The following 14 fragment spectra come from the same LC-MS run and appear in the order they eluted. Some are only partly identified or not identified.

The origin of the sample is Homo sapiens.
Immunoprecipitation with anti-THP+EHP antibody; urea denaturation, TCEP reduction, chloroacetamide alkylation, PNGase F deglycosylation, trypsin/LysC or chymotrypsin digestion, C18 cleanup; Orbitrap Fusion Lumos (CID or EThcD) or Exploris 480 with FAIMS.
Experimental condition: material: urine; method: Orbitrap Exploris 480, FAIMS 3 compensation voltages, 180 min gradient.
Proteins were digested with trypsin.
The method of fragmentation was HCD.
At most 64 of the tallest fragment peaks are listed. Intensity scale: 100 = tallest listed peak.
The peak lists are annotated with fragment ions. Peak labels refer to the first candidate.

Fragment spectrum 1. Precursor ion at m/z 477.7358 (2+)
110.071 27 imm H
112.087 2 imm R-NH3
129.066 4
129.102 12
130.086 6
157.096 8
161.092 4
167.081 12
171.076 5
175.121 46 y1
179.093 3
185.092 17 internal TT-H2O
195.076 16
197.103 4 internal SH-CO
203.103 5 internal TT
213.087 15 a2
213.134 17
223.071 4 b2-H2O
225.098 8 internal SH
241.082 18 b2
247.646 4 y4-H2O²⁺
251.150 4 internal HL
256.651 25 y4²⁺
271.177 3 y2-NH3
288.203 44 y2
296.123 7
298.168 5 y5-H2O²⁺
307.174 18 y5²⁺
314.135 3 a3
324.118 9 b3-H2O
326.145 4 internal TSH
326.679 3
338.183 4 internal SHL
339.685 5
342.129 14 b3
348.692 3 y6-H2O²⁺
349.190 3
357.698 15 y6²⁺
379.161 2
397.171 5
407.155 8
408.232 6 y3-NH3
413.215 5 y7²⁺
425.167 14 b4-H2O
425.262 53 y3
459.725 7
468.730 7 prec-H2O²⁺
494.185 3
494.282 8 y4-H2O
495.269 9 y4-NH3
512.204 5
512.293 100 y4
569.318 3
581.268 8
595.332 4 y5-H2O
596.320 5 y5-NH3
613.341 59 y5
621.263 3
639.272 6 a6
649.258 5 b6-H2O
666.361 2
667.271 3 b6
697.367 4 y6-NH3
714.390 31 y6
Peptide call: EE(-h2o)TTSHLR
Confidence in the match: 0.80
Next best: E(-h2o)ETTSHLR, 0.10
The site of the modification is ambiguous.

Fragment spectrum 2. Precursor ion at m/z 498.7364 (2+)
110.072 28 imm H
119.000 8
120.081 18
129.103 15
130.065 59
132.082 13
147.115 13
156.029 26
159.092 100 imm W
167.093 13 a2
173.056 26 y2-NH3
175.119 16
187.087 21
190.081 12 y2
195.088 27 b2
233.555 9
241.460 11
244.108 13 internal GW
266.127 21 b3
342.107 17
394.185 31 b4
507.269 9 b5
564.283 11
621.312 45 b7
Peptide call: GHAQLGGWNG
Confidence in the match: 0.99
Cleavage: one end was not made by the enzyme

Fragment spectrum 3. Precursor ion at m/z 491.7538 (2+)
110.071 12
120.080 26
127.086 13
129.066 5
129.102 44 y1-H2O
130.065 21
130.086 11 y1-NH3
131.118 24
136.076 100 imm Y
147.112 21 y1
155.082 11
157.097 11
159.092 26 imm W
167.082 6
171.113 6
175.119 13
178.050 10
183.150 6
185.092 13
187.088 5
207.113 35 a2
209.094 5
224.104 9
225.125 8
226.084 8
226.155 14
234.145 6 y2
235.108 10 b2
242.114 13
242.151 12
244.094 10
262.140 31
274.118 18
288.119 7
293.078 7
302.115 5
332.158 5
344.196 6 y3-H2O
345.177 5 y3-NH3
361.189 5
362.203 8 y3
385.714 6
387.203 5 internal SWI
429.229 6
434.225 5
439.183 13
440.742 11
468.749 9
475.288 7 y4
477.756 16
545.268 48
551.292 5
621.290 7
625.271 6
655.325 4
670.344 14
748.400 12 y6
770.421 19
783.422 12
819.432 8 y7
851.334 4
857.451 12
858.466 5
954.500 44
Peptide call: YASWIQSK
Confidence in the match: 0.95
Cleavage: one end was not made by the enzyme

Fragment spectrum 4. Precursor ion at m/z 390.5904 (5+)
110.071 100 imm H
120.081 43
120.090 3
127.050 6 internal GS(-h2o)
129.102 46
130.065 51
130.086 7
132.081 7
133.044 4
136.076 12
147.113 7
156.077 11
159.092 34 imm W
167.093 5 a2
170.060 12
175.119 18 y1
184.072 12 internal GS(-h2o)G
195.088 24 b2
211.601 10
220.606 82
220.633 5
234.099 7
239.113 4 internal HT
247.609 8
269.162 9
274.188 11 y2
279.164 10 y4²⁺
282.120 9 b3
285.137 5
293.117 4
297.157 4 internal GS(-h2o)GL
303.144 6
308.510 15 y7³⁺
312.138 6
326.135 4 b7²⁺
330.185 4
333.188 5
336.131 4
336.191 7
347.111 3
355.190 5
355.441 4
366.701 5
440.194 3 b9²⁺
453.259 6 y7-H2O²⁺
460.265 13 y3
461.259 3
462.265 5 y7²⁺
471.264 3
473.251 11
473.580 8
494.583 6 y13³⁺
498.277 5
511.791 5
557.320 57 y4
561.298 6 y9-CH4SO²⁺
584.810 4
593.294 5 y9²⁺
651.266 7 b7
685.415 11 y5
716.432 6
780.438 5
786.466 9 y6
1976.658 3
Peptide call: HGSWGS(-h2o)GLDM(ox)HTKPWVR
Confidence in the match: 0.80
Next best: HGS(-h2o)WGSGLDM(ox)HTKPWVR, 0.05; anything else, 0.15
The site of the modification is ambiguous.

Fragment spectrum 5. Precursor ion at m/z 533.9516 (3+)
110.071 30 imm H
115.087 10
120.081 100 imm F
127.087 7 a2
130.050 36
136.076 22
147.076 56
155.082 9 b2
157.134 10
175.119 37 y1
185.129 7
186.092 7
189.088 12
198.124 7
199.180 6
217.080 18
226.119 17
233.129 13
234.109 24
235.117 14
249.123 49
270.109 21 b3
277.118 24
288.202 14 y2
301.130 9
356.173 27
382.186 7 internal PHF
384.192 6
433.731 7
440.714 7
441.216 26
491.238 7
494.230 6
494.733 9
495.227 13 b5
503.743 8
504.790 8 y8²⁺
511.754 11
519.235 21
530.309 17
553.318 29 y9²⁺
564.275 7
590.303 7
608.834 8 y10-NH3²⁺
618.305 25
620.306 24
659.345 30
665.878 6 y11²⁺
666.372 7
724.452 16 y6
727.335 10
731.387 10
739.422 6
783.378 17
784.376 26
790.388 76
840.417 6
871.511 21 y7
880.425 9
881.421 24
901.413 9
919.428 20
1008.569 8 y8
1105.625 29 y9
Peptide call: PGDPQPHFSHVILR
Confidence in the match: 0.99
Cleavage: one end was not made by the enzyme

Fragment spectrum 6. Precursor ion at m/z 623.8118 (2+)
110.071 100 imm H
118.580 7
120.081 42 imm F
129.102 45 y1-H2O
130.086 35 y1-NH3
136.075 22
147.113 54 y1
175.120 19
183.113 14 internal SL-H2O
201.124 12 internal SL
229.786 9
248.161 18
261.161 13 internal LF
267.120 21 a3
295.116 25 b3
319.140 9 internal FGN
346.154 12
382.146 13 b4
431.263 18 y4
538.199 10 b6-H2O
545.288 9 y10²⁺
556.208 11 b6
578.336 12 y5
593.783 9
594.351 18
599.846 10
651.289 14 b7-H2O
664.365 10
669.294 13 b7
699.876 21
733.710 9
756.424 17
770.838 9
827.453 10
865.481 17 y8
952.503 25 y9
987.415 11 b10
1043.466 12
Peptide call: (carb)-GGHSSSLFGNIK
Confidence in the match: 0.85
Next best: anything else, 0.15

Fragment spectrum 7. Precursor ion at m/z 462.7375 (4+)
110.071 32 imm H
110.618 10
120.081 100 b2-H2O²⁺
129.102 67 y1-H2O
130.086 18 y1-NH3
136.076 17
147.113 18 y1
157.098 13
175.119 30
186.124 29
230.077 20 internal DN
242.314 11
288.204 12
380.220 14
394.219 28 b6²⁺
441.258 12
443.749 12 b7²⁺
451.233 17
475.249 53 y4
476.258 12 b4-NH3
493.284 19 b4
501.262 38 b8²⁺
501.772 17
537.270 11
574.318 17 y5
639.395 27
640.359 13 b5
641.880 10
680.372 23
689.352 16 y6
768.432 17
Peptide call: KQVHFFVN(deam)ASDVDNVK
Confidence in the match: 0.90

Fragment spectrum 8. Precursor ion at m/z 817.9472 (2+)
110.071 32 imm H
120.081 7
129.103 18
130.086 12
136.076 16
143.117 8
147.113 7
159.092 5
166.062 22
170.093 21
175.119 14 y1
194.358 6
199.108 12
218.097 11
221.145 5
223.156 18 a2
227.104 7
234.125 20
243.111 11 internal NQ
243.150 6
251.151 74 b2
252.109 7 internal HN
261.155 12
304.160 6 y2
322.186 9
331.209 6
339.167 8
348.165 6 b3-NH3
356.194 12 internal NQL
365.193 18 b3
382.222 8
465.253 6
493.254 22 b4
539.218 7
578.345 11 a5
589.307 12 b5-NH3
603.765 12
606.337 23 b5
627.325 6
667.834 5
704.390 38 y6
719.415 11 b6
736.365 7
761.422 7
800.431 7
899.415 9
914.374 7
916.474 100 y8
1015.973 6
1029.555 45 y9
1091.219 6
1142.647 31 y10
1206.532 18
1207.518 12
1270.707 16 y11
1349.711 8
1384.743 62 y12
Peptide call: LHNQLLPN(deam)VTTVER
Confidence in the match: 0.98

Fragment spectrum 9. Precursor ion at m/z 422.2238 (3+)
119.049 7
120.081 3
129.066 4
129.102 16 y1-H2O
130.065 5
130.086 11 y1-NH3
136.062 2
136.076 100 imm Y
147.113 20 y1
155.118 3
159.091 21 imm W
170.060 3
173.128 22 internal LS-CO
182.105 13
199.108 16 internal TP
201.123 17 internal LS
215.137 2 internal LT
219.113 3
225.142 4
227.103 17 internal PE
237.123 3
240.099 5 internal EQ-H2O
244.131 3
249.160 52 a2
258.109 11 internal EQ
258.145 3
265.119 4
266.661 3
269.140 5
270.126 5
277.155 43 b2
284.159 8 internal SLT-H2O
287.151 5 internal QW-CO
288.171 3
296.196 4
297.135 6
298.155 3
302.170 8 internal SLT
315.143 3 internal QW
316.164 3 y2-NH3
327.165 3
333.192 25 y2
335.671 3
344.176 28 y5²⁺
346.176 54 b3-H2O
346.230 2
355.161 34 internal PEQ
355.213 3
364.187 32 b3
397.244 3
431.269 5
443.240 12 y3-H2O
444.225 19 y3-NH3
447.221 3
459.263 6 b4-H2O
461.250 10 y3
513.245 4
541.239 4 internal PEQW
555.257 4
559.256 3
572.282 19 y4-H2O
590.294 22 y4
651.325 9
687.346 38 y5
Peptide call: YLSLTPEQWK
Confidence in the match: 0.99
Cleavage: one end was not made by the enzyme

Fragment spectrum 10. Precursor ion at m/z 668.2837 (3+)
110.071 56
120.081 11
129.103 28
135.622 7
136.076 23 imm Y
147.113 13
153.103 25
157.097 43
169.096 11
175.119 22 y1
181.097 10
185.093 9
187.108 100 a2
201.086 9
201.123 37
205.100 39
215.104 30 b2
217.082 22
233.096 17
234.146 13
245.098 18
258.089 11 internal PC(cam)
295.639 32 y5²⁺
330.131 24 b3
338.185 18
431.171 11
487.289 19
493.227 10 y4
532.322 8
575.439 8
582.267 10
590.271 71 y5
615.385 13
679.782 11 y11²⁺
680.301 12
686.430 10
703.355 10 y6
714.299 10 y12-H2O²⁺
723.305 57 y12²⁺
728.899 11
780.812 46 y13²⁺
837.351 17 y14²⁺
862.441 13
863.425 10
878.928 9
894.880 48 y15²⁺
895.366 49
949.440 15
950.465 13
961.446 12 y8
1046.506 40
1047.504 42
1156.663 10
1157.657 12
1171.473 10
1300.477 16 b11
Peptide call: DVDIDSYPDEELPC(cam)SAR + a sodium ion in place of a proton (+21.982 Da) (site open)
Confidence in the match: 0.90

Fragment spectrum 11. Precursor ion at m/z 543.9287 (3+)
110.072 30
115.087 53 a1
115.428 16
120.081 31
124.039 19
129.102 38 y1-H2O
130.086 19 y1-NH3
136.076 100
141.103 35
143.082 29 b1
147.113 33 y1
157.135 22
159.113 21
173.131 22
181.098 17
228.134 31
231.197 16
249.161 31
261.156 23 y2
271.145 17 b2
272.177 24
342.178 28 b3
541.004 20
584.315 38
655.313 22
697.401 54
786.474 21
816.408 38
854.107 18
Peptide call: (carb)-VQALEEANNDLENK
Confidence in the match: 0.35
Next best: anything else, 0.65

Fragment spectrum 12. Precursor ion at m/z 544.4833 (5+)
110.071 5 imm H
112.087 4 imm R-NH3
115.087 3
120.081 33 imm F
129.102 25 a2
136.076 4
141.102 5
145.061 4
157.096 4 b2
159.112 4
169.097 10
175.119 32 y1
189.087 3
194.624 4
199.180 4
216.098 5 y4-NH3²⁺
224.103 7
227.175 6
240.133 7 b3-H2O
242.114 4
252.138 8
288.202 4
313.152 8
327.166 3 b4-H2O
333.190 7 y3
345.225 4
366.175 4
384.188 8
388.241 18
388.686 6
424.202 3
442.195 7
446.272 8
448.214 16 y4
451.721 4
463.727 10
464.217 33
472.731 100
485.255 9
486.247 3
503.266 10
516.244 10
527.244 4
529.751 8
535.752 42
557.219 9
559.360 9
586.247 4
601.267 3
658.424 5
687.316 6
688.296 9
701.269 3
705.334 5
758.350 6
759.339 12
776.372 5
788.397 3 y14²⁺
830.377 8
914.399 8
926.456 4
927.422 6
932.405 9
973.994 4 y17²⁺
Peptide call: GVTSVSQIFHSPDLAIRDTFVN(deam)ASR
Confidence in the match: 0.75
Next best: anything else, 0.25

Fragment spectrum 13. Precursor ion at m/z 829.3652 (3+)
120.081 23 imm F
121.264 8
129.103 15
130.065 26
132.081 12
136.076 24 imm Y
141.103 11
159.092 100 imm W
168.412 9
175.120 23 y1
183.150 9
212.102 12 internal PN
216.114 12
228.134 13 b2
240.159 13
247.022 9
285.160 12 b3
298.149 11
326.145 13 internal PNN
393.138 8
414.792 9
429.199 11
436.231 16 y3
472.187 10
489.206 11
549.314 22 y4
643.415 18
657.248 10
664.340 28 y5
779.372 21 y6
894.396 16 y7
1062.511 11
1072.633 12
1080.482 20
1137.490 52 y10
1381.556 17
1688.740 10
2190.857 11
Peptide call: INGFPNNYWGWGGEDDDIFNR
Confidence in the match: 0.90
Cleavage: one end was not made by the enzyme

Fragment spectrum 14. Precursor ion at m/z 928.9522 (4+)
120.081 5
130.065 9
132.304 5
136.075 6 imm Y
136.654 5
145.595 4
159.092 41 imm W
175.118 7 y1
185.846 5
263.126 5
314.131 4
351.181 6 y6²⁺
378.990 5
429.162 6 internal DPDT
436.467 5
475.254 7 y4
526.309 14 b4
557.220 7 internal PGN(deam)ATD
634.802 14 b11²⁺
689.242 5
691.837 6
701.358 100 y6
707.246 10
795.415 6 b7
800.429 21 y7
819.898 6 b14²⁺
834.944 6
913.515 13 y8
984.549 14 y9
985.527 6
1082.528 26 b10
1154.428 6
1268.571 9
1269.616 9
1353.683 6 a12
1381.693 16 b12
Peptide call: RQQLPGN(deam)ATDWIWAGLDPDTDYDVALVPESNVR
Confidence in the match: 0.85
Next best: anything else, 0.15